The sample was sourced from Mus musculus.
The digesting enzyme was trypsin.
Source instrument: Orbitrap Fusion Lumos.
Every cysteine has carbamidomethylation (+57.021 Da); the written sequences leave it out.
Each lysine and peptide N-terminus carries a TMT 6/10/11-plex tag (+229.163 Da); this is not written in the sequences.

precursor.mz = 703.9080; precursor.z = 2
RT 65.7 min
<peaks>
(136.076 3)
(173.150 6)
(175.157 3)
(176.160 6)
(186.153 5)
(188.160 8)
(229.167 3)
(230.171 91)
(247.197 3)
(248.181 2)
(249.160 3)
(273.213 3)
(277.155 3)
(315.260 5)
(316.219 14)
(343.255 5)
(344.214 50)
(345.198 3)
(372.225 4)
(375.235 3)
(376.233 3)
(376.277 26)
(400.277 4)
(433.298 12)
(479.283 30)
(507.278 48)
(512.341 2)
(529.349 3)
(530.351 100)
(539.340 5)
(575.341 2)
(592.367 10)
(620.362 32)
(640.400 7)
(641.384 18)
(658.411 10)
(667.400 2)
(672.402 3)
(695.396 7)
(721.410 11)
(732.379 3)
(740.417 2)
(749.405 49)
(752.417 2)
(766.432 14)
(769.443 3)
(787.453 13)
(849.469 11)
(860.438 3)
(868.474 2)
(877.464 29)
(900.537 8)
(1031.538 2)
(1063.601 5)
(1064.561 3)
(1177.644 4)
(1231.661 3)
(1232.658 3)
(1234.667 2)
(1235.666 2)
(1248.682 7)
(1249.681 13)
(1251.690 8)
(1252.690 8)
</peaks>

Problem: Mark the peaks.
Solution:
- 136.076: Imm-Y
- 230.171: intact tag
- 249.160: int YL-CO
- 277.155: int YL
- 316.219: a1
- 344.214: b1
- 376.277: y1
- 433.298: y2
- 479.283: a2
- 507.278: b2
- 512.341: y3-H2O
- 530.351: y3
- 592.367: a3
- 620.362: b3
- 640.400: y4-H2O
- 641.384: y4-NH3
- 658.411: y4
- 695.396: parent-NH3++
- 721.410: a4
- 732.379: b4-NH3
- 749.405: b4
- 769.443: y5-H2O
- 787.453: y5
- 849.469: a5
- 860.438: b5-NH3
- 877.464: b5
- 900.537: y6
- 1031.538: b7
- 1063.601: y7

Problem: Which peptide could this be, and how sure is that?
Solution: NYLEQPGK
Certainty: 99%
Likely also present: LGPNEQYK (2+, m/z 703.91): b2 400.277, y2 539.340, y3 667.400, b5 740.417, b6 868.474, y7 1064.561